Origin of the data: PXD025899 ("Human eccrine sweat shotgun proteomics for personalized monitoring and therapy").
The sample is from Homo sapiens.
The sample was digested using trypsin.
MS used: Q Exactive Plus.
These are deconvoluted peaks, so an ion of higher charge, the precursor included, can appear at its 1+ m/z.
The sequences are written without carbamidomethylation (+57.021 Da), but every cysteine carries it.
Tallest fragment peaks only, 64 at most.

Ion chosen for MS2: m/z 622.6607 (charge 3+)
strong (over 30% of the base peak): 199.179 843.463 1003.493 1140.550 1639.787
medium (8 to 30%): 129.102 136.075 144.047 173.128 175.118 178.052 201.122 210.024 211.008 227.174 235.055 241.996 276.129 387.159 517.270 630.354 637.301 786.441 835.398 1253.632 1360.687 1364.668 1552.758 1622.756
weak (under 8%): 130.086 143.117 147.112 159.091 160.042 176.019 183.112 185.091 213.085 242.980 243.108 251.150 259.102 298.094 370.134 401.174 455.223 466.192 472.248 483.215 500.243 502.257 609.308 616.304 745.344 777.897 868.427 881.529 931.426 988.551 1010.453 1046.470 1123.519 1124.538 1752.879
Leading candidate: LLSGNQLHCGGVLVNER [very strong]
Modifications: only the fixed ones
Formula: C78H132N26O25S
Theoretical neutral mass: 1864.9578 Da
Matched intensity: 66%
Cleavages seen: 11 of 16
Protein: Kallikrein-7 (KLK7, P49862)
Residues: 47-63
Taxon: Homo sapiens
Measured neutral mass: 1864.960 Da
Peptide ends: one end was not made by the enzyme
Order not fixed by the main ion series: G4-Q6, G11-V12, V14-E16
Identified fragments:
int. LS-CO: 173.128
y1: 175.118
int. LS-H2O: 183.112
a2: 199.179
int. LS: 201.122
b2: 227.174
int. NQ: 243.108
int. LH: 251.150
int. SGN: 259.102
int. HC: 298.094
int. SGNQ: 387.159
y3-NH3: 401.174
y4-NH3: 500.243
y4: 517.270
y5: 630.354
y7: 786.441
y8: 843.463
y16-NH3^2+: 868.427
y9: 1003.493
y10-NH3: 1123.519
y10: 1140.550
y11: 1253.632
y12-NH3: 1364.668
y14: 1552.758
y15-NH3: 1622.756
y15: 1639.787
y16: 1752.879